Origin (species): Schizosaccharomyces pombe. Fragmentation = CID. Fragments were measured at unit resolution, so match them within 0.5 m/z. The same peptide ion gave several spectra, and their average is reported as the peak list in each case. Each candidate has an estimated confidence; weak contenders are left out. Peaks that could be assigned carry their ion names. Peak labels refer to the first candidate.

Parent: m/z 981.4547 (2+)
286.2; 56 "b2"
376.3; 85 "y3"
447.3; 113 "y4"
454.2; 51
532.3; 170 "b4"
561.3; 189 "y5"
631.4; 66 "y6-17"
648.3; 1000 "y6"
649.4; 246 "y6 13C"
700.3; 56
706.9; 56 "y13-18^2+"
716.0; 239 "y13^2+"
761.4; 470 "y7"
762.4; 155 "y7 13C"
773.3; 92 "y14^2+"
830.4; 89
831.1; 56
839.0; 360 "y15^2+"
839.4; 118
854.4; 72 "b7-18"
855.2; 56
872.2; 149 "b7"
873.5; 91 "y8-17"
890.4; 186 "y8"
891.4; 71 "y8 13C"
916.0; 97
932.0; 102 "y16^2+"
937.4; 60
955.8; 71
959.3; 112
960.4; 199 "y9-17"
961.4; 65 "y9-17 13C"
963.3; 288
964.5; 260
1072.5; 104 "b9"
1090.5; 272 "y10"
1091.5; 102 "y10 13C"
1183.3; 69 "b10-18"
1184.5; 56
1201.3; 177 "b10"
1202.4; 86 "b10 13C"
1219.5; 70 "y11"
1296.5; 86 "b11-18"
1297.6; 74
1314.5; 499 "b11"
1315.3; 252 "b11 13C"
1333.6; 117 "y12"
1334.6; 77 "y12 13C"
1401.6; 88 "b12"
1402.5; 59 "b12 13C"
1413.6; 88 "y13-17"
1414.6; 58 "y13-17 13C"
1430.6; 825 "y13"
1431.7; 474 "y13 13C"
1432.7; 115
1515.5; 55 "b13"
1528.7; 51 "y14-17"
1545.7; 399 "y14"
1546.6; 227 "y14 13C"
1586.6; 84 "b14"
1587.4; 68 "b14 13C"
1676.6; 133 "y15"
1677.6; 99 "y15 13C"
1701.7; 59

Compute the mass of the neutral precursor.
M = (m/z − 1.00728) × 2 = 1960.895 Da.

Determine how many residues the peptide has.
Residues: 17.

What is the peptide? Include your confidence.
VWMDPNEISEISNANSR
Match confidence: almost certain

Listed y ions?
y3, y4, y5, y6, y7, y8, y10, y11, y12, y13, y14, y15 and y16.